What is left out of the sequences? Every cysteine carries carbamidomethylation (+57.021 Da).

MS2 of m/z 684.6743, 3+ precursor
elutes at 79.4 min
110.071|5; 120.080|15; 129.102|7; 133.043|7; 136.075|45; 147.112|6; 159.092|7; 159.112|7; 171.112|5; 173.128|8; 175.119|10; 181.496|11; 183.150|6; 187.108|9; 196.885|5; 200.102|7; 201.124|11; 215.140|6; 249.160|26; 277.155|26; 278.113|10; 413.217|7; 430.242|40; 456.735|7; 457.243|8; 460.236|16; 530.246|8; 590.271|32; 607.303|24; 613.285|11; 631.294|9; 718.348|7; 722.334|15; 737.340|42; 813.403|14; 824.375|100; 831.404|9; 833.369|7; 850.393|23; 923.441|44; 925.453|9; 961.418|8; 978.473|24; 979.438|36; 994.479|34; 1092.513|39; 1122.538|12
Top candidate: LSEAETLSVQAVSFCPASR - 99%
Calculated monoisotopic mass: 2050.9994 Da
Intensity explained: 54%
Precursor neutral mass: 2051.001 Da
Residues the ladder does not order: L1-S2, E3-E5, L7-S8, P16-S18
Peak identities:
175.119 → y1
430.242 → y4
590.271 → y5
737.340 → y6
824.375 → y7
923.441 → y8
994.479 → y9
1122.538 → y10
201.124 → b2
530.246 → b5
631.294 → b6
831.404 → b8
413.217 → y4-17
613.285 → b6-18
813.403 → b8-18
173.128 → a2
159.112 → SV-28 internal
171.112 → AV internal
187.108 → SV internal
200.102 → QA internal
215.140 → TL internal
120.080 → immonium F
133.043 → immonium C(cam)

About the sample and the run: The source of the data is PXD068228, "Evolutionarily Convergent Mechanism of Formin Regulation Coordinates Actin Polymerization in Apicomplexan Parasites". Source species: Toxoplasma gondii ME49. Conditions of this sample: strain: ME49; extract: in-gel tryptic digest. The enzyme used for digestion was trypsin. Spectrometer: Orbitrap Eclipse.